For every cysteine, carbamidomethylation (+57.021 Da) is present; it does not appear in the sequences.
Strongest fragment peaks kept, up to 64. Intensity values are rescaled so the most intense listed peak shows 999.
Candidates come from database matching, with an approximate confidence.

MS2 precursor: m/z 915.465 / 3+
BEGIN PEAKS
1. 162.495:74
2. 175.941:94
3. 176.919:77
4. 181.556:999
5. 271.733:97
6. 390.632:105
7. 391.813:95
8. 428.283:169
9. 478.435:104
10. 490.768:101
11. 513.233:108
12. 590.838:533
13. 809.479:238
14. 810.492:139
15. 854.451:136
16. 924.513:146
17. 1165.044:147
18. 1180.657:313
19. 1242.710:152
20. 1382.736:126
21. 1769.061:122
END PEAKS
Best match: TEFTQGM[+15.9949]ILPTVNGESVDPVGQPALK (uncertain, 60%)
Neutral mass: 2743.373 Da
What each peak is: y4 (428.28) | y8 (809.48) | y17++ (854.45) | y9 (924.51)

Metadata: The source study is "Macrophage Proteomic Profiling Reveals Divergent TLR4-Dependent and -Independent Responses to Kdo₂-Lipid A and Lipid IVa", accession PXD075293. Species sampled: Mus musculus. The sample: strain: immortalized bone-marrow-derived macrophages (iBMDM); material: cells; genotype: AOAH knockout; treatment: Pam3CSK4 priming then transfected Kdo2-lipid A (double stimulation); time: 6 h priming then 24 h transfection. Protease: trypsin. Recorded with HCD fragmentation (instrument: LTQ Orbitrap Elite).